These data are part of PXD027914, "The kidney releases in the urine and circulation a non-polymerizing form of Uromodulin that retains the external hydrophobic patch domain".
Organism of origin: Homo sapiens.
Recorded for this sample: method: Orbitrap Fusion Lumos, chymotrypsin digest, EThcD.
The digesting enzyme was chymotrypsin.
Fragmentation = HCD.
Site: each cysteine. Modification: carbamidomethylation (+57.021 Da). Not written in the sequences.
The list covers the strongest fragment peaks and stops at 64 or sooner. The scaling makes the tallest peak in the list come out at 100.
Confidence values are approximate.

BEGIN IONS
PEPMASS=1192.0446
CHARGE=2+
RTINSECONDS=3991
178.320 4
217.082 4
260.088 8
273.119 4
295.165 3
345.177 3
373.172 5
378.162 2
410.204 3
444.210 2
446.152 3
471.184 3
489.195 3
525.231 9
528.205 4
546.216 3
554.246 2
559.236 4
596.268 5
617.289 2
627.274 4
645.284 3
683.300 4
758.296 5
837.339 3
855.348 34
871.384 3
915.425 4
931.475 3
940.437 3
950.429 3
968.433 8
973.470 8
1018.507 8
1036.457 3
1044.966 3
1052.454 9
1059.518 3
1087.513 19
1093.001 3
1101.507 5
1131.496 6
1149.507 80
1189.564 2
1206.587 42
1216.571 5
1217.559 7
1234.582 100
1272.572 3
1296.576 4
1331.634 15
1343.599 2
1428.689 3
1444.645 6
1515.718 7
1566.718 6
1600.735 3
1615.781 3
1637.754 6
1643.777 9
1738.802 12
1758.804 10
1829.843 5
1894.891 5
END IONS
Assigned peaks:
295.165 → y2 +LY
554.246 → y5 +SGD
1052.454 → y10
1149.507 → y11 +P
1296.576 → y12 +F
1566.718 → y14 +RN
1637.754 → y15 +A
1738.802 → y16 +T
1894.891 → y18 +GV
217.082 → b2 +SE
489.195 → b5 +SGQ
546.216 → b6 +G
645.284 → b7 +V
973.470 → b10 +TAR
1087.513 → b11 +N
1234.582 → b12 +F
1331.634 → b13 +P
1428.689 → b14 +P
1515.718 → b15 +S
1643.777 → b16 +Q
1758.804 → b17 +D
1829.843 → b18 +A
915.425 → b18²⁺
1044.966 → b21²⁺ +SGD
1101.507 → b22²⁺ +L
1131.496 → y11-H2O
471.184 → b5-H2O
528.205 → b6-H2O
627.274 → b7-H2O
1216.571 → b12-H2O
1217.559 → b12-NH3
950.429 → b19-NH3²⁺
1036.457 → b21-NH3²⁺
1093.001 → b22-NH3²⁺
617.289 → a7
1059.518 → a11
1206.587 → a12
1615.781 → a16
260.088 → internal SGD
273.119 → internal SGQ
373.172 → internal SGDL
410.204 → internal PPSQ
525.231 → internal PPSQD
596.268 → internal PPSQDA
Match: SESGQGVTARNFPPSQDASGDLY
Reliability: firm
Calculated mass: 2382.0724 Da; Neutral mass: 2382.075 Da; Order not shown by the fragments: S1-E2, S3-Q5, S19-D21